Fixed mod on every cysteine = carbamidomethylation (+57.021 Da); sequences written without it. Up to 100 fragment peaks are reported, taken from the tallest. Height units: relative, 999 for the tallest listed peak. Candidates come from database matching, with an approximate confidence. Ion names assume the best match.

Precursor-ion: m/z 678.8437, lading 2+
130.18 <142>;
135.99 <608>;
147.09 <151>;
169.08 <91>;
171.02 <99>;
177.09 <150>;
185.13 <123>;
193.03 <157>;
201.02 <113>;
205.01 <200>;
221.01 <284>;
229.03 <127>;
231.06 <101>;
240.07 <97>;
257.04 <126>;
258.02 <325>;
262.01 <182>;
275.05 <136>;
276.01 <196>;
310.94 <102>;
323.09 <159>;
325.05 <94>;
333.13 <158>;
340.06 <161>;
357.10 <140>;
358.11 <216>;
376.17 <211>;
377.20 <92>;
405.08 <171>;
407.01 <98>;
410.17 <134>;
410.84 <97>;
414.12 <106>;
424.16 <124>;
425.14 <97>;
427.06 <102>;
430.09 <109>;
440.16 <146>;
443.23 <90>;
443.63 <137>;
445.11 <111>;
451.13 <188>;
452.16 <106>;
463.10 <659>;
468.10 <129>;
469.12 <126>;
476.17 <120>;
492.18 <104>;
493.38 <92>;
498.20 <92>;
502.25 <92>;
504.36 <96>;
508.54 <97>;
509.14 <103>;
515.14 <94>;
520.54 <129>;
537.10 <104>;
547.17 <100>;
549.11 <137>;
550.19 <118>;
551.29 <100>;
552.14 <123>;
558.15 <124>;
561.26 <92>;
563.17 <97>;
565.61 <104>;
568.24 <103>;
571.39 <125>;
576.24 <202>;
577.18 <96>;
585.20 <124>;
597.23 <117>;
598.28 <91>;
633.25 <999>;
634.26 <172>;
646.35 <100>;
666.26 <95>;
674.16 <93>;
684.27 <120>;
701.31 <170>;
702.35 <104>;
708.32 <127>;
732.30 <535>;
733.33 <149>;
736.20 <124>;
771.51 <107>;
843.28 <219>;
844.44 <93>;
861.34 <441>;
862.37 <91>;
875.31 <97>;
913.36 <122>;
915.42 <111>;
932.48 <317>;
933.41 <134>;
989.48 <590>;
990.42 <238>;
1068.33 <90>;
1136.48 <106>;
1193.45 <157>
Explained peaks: 147.09 y_1+ | 193.03 a_2+ | 221.01 b_2+ | 257.04 y_2-H2O+ | 258.02 y_2-NH3+ | 275.05 y_2+ | 340.06 a_3+ | 376.17 y_3+ | 407.01 b_4-H2O+ | 445.11 y_4-H2O+ | 463.10 y_4+ | 468.10 a_5+ | 576.24 y_5+ | 577.18 y_5+ M+1 | 633.25 y_6+ | 634.26 y_6+ M+1 | 732.30 y_7+ | 733.33 y_7+ M+1 | 861.34 y_8+ | 862.37 y_8+ M+1 | 915.42 y_9-NH3+ | 932.48 y_9+ | 933.41 y_9+ M+1 | 989.48 y_10+ | 990.42 y_10+ M+1 | 1136.48 y_11+ | 1193.45 y_12+ or b_12-NH3+
Hits:
  YGFGAEVGISTQK | 99%
Precursor error: +0.5 ppm | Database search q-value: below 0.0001 | Source protein: Gamma-glutamyl phosphate reductase (proA, Q112S1) | Residues: 377-389 | Stretches of unproven order: Y1-G2

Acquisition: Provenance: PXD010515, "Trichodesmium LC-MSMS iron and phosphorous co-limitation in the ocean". Species of origin: Trichodesmium erythraeum IMS101. Sample details: strain: IMS101. enzyme=trypsin. For these measurements the instrument was Orbitrap Fusion. The fragment scans are low resolution (about ±0.5 m/z).